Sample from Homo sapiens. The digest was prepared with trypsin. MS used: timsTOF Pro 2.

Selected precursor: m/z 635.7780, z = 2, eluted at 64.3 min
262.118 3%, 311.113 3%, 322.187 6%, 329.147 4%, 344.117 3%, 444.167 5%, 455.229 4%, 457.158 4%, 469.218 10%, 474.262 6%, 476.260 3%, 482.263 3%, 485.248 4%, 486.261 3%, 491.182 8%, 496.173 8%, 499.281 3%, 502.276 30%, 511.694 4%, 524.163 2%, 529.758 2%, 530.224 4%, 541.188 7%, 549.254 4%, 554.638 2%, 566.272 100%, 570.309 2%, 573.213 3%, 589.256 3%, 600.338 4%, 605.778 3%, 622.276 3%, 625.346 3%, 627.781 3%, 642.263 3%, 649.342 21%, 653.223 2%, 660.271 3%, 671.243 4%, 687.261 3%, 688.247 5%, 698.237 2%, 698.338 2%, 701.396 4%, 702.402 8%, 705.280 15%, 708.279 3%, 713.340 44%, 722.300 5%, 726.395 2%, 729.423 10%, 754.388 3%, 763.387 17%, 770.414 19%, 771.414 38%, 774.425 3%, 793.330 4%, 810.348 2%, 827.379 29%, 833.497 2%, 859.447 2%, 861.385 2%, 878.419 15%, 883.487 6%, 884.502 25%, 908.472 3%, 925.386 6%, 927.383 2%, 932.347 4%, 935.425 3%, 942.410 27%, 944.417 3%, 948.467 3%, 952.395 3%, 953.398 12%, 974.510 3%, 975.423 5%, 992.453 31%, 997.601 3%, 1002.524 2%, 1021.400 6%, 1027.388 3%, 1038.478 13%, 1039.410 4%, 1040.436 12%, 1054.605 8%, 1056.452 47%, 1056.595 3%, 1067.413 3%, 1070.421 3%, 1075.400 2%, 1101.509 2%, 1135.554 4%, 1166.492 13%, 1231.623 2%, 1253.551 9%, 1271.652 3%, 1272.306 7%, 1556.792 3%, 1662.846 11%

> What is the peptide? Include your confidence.
1) DVNDNFPM(ox)FR [0.99]

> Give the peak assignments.
566.272 y4; 1056.452 y8; 713.340 y5; 992.453 y8-CH4SO; 502.276 y4-CH4SO; 827.379 y6; 942.410 y7; 649.342 y5-CH4SO; 763.387 y6-CH4SO; 705.280 b6; 469.218 y3; 491.182 internal NDNF; 541.188 b5-NH3; 322.187 y2; 925.386 y7-NH3; 688.247 b6-NH3; 444.167 b4; 549.254 y4-NH3; 1039.410 y8-NH3; 932.347 b8-NH3; 329.147 b3; 344.117 internal NDN; 687.261 b6-H2O; 810.348 y6-NH3

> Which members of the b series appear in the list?
b3, b4 and b6.